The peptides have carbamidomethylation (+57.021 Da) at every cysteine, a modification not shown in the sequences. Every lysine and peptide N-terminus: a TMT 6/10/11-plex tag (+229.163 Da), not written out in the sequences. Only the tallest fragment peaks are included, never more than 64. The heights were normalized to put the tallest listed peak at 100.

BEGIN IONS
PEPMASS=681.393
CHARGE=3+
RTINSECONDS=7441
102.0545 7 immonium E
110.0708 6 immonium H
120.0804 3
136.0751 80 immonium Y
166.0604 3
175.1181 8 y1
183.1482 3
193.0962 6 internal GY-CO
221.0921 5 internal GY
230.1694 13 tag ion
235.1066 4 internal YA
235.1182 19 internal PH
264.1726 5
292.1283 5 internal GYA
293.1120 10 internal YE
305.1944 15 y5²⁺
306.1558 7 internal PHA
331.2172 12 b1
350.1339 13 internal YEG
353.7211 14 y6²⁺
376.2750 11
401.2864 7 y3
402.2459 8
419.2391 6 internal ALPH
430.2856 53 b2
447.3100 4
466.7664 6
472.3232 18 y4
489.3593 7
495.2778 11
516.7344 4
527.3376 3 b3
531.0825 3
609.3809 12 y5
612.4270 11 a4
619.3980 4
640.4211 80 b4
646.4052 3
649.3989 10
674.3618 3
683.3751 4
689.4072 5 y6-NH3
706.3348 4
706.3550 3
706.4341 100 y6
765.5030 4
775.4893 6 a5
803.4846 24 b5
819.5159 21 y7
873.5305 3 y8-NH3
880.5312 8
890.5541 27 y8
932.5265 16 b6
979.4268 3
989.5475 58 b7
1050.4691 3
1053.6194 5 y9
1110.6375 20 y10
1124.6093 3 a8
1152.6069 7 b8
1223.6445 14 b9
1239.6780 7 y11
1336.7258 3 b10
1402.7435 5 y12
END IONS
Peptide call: TVPIYEGYALPHAILR
Confidence: secure, 99%
Chemical formula: C94[13C]4H153N22[15N]O24 | Bonds covered: 14 of 15 | Precursor neutral mass: 2041.157 Da | Order not shown by the fragments: none

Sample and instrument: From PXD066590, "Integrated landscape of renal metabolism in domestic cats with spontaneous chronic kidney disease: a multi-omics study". Species of origin: Felis catus. The digesting enzyme was trypsin. Run on Orbitrap Fusion Lumos.